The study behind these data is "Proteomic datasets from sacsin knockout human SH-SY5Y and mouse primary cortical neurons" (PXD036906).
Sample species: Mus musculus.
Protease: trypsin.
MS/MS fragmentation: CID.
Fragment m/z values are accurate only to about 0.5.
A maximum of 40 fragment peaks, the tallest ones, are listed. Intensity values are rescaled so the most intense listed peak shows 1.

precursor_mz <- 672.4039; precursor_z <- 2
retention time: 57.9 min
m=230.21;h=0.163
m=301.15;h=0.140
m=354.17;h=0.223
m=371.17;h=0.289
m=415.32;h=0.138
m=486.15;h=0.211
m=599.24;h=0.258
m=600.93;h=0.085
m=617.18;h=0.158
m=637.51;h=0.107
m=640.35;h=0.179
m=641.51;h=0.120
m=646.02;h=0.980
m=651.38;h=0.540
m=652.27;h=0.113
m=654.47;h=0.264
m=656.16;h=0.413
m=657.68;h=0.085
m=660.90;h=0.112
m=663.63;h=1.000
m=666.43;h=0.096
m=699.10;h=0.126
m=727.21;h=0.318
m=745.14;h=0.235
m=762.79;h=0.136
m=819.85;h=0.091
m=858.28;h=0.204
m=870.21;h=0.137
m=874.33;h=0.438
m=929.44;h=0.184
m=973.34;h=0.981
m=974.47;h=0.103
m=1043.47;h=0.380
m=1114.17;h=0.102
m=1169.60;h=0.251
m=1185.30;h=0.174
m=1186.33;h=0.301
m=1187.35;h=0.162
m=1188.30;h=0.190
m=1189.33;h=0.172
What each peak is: 371.17 = y3 +PVR, 617.18 = y5 +FV, 745.14 = y6 +Q, 858.28 = y7 +I, 929.44 = y8 +A, 1043.47 = y9 +N, 301.15 = b1 +(+229.16)-A, 415.32 = b2 +N, 486.15 = b3 +A, 599.24 = b4 +I, 727.21 = b5 +Q, 874.33 = b6 +F, 973.34 = b7 +V, 1169.60 = b9 +PV, 663.63 = precursor-H2O²⁺, 974.47 = b7+i
Peptide call: (+229.16)-ANAIQFVPVR (99%)
Chemical formula: C59[13C]4H103N16[15N]O15
Monoisotopic mass: 1342.7924 Da
Precursor mass error: +0.6 ppm
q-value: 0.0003
Precursor neutral mass: 1342.793 Da
Stretches of unproven order: P8-V9